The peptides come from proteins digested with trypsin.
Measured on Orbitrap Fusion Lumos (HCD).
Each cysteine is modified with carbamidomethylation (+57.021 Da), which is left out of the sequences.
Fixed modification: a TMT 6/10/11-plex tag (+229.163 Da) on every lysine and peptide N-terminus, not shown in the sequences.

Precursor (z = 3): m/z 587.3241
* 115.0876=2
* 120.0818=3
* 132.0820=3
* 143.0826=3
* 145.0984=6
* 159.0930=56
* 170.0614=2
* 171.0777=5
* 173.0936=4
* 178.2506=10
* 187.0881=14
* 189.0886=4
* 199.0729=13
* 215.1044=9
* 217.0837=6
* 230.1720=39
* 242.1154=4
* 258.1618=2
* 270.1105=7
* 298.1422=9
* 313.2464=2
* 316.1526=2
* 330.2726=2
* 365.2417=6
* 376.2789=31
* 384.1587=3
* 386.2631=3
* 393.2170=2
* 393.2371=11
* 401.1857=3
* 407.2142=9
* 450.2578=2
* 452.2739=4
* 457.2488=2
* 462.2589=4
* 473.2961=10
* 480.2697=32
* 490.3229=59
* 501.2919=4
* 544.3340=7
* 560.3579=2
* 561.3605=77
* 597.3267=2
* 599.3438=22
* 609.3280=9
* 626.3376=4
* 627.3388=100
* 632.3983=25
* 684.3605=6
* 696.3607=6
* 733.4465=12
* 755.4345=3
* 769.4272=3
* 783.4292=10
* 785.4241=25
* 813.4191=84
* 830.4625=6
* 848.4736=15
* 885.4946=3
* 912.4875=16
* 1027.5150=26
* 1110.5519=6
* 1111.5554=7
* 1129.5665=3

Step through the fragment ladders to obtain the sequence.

The 3+ precursor at m/z 587.3241 corresponds to a neutral mass of 1758.950 Da.

y-ion ladder, read starting at the C-terminus, from H2O plus a proton (19.018):
y1 376.2789: +357.2611 = K(+229.16)
y2 490.3229: +114.0440 = N
y3 561.3605: +71.0376 = A
y4 632.3983: +71.0378 = A
y5 733.4465: +101.0482 = T
y6 848.4736: +115.0271 = D
How far from the last y ion to MH+? 911.48 = a stretch of undetermined residues

b ladder, starting at 1.007 for a proton, read from the N-terminus:
b1 393.2371: +392.2298 = Y with the terminal +229.16
b2 480.2697: +87.0326 = S
b3 627.3388: +147.0691 = F
b4 813.4191: +186.0803 = W
b5 912.4875: +99.0684 = V
b6 1027.5150: +115.0275 = D

This spectrum was matched to YSFWVDTAANK, which has a computed mass of 1758.935 Da.

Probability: 0.99
Interpreted peaks:
y1+ 376.2789
y2+ 490.3229
y3+ 561.3605
y4+ 632.3983
y5+ 733.4465
y6+ 848.4736
y10++ 684.3605
b1+ 393.2371
b2+ 480.2697
b3+ 627.3388
b4+ 813.4191
b5+ 912.4875
b6+ 1027.5150
y2-NH3+ 473.2961
y3-NH3+ 544.3340
y6-H2O+ 830.4625
b2-H2O+ 462.2589
b3-H2O+ 609.3280
b7-H2O+ 1110.5519
a1+ 365.2417
a2+ 452.2739
a3+ 599.3438
a4+ 785.4241
int AA-CO 115.0876
int AA 143.0826
int TA-CO 145.0984
int TA 173.0936
int DT-CO 189.0886
int DT-H2O 199.0729
int VD 215.1044
int DT 217.0837
int VDT-H2O 298.1422
int VDT 316.1526
int WVD 401.1857
imm(F) 120.0818
imm(W) 159.0930
tag ion 230.1720
b7-H2O+ 13C 1111.5554